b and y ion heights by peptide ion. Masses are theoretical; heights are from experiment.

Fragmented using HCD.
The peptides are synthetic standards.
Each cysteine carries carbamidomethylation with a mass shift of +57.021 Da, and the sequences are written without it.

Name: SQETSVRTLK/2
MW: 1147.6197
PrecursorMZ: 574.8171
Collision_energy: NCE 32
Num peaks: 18
147.113 27 y1
216.098 79 b2
260.197 7 y2
345.140 16 b3
361.245 4 y3
402.751 2 y7++
445.222 2 b8++
446.188 3 b4
467.272 7 y8++
517.346 8 y4
531.301 9 y9++
616.414 10 y5
703.446 35 y6
788.390 2 b7
804.494 57 y7
889.437 9 b8
933.536 100 y8
1002.521 16 b9

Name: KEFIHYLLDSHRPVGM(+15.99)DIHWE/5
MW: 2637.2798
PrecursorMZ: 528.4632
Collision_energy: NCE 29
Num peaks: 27
148.060 69 y1
258.145 6 b2
328.182 20 b5++
334.140 36 y2
405.213 4 b3
409.713 11 b6++
423.676 4 y6++
464.887 9 y11+++
466.255 18 b7++
471.199 15 y3
493.898 100 y12+++
513.940 6 b12+++
518.297 18 b4
522.797 10 b8++
579.314 10 b14+++
580.311 55 b9++
584.283 14 y4
598.321 30 b15+++
607.630 11 y15+++
655.356 20 b5
661.984 15 y16+++
685.675 20 b17+++
696.828 8 y11++
699.310 20 y5
707.671 7 y17+++
818.420 9 b6
854.399 7 y14++

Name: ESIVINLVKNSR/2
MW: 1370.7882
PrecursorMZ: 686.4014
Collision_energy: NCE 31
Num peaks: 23
175.119 3 y1
217.082 16 b2
262.151 4 y2
330.166 47 b3
358.724 1 y6++
376.194 15 y3
415.746 10 y7++
429.234 29 b4
472.288 23 y8++
504.289 26 y4
521.822 30 y9++
542.318 4 b5
578.364 17 y10++
603.357 34 y5
621.880 10 y11++
656.361 3 b6
716.441 26 y6
769.445 5 b7
830.484 100 y7
868.514 1 b8
943.568 92 y8
1042.637 42 y9
1155.721 5 y10

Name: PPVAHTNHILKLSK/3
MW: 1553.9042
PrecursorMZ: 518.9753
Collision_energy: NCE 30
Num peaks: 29
147.113 33 y1
195.113 3 b2
234.145 22 y2
294.181 4 b3
347.229 13 y3
359.188 7 b7++
419.779 8 y7++
427.717 33 b8++
475.324 6 y4
476.801 4 y8++
484.259 13 b9++
502.277 5 b5
527.324 6 y9++
540.801 8 b10++
588.408 33 y5
595.854 14 y10++
604.849 8 b11++
631.372 30 y11++
661.391 12 b12++
680.907 17 y12++
701.492 18 y6
704.907 8 b13++
717.368 11 b7
729.433 100 y13++
838.551 5 y7
854.427 10 b8
952.594 3 y8
967.511 3 b9
1053.641 5 y9

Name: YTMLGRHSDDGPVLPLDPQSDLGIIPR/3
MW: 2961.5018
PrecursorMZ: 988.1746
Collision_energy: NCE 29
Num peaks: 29
175.119 6 y1
265.118 3 b2
272.172 12 y2
385.256 7 y3
548.311 22 y10++
555.361 4 y5
588.759 5 b10++
617.269 24 b11++
665.796 40 b12++
668.445 9 y6
710.893 33 y13++
715.330 100 b13++
722.365 3 b6
767.435 13 y14++
771.872 56 b14++
820.398 3 b15++
859.424 5 b7
870.504 10 y8
934.454 18 b17++
1061.483 4 b9
1095.616 76 y10
1176.510 12 b10
1210.643 17 y11
1233.532 8 b11
1323.727 7 y12
1420.779 67 y13
1429.653 8 b13
1533.864 5 y14
1542.737 24 b14

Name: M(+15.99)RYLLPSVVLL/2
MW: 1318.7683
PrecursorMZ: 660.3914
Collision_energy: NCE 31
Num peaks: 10
245.186 34 y2
347.191 6 b5++
439.234 9 b7++
488.768 13 b8++
538.302 6 b9++
580.291 7 b4
693.375 59 b5
877.460 30 b7
976.528 100 b8
1075.597 71 b9

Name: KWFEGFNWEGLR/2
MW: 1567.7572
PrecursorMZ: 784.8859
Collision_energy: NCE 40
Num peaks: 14
175.119 90 y1
288.203 7 y2
315.182 44 b2
345.224 84 y3
462.250 9 b3
474.267 19 y4
591.293 2 b4
660.346 23 y5
774.389 24 y6
921.458 16 y7
978.479 89 y8
1107.522 65 y9
1254.590 100 y10
1440.670 18 y11

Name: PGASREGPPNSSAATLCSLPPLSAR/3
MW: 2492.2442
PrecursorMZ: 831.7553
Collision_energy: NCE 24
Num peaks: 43
155.081 1 b2
175.119 2 y1
226.119 2 b3
246.156 1 y2
272.166 1 y5++
313.151 1 b4
320.692 19 y6++
333.188 3 y3
425.214 1 b9++
469.252 2 b5
482.236 2 b10++
500.766 5 y9++
525.752 3 b11++
543.325 7 y5
557.308 2 y10++
569.268 4 b12++
598.294 2 b6
604.786 14 b13++
640.378 100 y6
655.316 5 b7
690.829 26 b15++
747.371 15 b16++
752.369 1 b8
753.462 11 y7
827.386 15 b17++
840.494 26 y8
870.902 13 b18++
919.975 4 y18++
927.444 27 b19++
963.464 2 b10
975.971 2 b20++
1000.524 39 y9
1050.496 1 b11
1081.039 2 b22++
1113.609 12 y10
1137.528 2 b12
1208.565 4 b13
1214.656 10 y11
1279.603 5 b14
1285.693 5 y12
1380.650 2 b15
1493.734 2 b16
1853.881 1 b19